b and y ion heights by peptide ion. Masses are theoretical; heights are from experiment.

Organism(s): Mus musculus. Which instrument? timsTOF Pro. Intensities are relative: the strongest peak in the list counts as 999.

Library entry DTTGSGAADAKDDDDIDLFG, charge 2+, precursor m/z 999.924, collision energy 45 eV
451.219	812	y4+
462.183	562	b5+
519.205	999	b6+
590.242	572	b7+
661.279	416	b8+
679.330	791	y6+
776.306	728	b9+

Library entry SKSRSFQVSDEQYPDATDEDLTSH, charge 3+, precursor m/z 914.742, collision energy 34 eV
303.166	567	b3+
344.156	999	y3+
457.241	333	y4+
561.781	542	b10++
600.754	555	y11++
682.286	617	y12++
690.331	752	b12++
771.863	629	b13++
816.337	641	y7+
820.389	826	b14++
821.426	999	b7+
917.385	308	y8+
988.422	321	y9+
1007.527	247	b9+

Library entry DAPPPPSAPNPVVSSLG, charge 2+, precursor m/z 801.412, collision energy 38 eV
363.187	776	y4+
478.230	999	b5+
561.324	486	y6+
575.282	789	b6+
658.377	789	y7+
662.314	513	b7+
733.352	368	b8+
869.473	855	y9+
940.510	355	y10+
944.447	631	b10+

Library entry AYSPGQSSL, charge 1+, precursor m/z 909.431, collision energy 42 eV
306.166	98	y3+
322.140	176	b3+
419.193	127	b4+
434.225	131	y4+
476.214	82	b5+
491.246	23	y5+
588.299	999	y6+
604.273	170	b6+
675.331	353	y7+
691.305	267	b7+
778.337	113	b8+

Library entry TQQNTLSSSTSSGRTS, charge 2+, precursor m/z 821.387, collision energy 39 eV
420.220	446	y4+
472.215	353	b4+
507.252	553	y5+
594.284	615	y6+
686.347	676	b6+
782.364	922	y8+
869.396	938	y9+
956.428	999	y10+
1069.512	661	y11+

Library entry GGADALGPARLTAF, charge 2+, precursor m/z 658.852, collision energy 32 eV
301.114	663	b4+
372.151	397	b5+
485.235	557	b6+
542.257	572	b7+
607.356	236	y5+
678.393	412	y6+
710.347	137	b9+
775.446	732	y7+
832.468	999	y8+
866.448	252	b10+
945.552	503	y9+
979.532	328	b11+
1016.589	198	y10+
1080.580	175	b12+

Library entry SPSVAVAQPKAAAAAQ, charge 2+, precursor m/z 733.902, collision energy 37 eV
371.193	944	b4+
442.230	999	b5+
541.298	150	b6+
612.335	684	b7+
630.357	260	y7+
727.410	917	y8+
740.394	794	b8+
837.446	287	b9+
855.468	630	y9+
926.505	630	y10+
1025.574	848	y11+
1036.579	164	b11+
1096.611	479	y12+

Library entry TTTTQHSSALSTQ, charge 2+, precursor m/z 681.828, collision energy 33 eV
335.156	278	y3+
448.240	784	y4+
533.257	480	b5+
670.315	658	b6+
757.348	341	b7+
830.400	721	y8+
844.380	999	b8+
915.417	443	b9+
1028.501	683	b10+
1059.506	253	y10+

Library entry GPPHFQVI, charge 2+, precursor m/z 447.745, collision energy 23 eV
359.229	307	y3+
389.193	719	b4+
506.297	406	y4+
536.262	209	b5+
643.356	494	y5+
664.320	999	b6+
740.409	478	y6+
763.389	642	b7+